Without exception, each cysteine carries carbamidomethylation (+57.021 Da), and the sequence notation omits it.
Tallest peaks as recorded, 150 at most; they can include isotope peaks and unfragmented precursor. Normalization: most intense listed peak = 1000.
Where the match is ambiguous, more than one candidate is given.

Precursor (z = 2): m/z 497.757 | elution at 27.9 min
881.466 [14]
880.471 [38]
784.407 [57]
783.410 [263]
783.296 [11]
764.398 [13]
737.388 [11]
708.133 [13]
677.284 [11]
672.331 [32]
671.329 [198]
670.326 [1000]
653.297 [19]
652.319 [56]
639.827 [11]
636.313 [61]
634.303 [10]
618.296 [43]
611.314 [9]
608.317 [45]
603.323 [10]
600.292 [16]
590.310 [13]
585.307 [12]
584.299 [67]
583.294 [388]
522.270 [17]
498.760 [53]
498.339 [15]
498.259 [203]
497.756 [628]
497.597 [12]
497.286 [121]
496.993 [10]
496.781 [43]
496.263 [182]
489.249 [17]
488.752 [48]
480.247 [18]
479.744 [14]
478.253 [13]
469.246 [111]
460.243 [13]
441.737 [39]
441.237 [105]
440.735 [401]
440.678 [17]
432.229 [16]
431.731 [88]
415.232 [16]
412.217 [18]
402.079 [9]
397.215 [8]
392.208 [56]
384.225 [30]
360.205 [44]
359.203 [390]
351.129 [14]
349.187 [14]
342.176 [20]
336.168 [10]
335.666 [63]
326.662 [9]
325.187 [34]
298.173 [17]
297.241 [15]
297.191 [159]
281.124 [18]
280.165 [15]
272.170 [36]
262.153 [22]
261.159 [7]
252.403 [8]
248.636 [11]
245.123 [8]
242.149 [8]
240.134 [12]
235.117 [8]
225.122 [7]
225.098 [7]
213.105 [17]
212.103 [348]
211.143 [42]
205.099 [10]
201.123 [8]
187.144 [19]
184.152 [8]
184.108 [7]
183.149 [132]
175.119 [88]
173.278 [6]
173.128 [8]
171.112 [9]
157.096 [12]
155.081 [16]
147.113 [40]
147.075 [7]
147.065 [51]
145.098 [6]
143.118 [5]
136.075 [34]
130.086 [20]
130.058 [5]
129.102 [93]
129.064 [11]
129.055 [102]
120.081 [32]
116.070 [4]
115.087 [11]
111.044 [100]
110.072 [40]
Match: GGPLSSHPSR (very high, 99%)
PTMs: none
Chemical formula: C41H67N15O14
Theoretical neutral mass: 993.4992 Da
Cleavages seen: 8 of 9
Protein's organism: Homo sapiens
Precursor neutral mass: 993.499 Da
Order taken from the database: S6-H7
Peak annotations:
110.072	imm. H
155.081	internal-GP
173.128	internal-LS-CO
175.119	y1
183.149	internal-PL-CO
184.108	a3
184.152	internal-PL-CO isotope
201.123	internal-LS
211.143	internal-PL
212.103	b3
213.105	b3 isotope
225.098	internal-SH
235.117	internal-HP
245.123	y2-NH3
262.153	y2
280.165	internal-PLS-H2O
297.191	a4
298.173	internal-PLS
325.187	b4
326.662	y6-H2O++
335.666	y6++
336.168	y6++ isotope
342.176	y3-NH3
359.203	y3
360.205	y3 isotope
384.225	a5
392.208	y7++
412.217	b5
431.731	y8-H2O++
432.229	y8-H2O++ isotope
440.735	y8++
441.237	y8++ isotope
441.737	y8++ 2nd isotope
460.243	y9-H2O++
469.246	y9++
478.253	y4-H2O
488.752	precursor-H2O++
489.249	precursor-H2O++ isotope
497.756	precursor++
498.259	precursor++ isotope
498.760	precursor++ 2nd isotope
522.270	internal-PLSSH
583.294	y5
584.299	y5 isotope
585.307	y5 2nd isotope
608.317	a7
618.296	b7-H2O
636.313	b7
652.319	y6-H2O
653.297	y6-NH3
670.326	y6
671.329	y6 isotope
672.331	y6 2nd isotope
783.410	y7
784.407	y7 isotope
880.471	y8

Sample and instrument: Sampled organism(s): Homo sapiens. MS2 fragmentation method: HCD.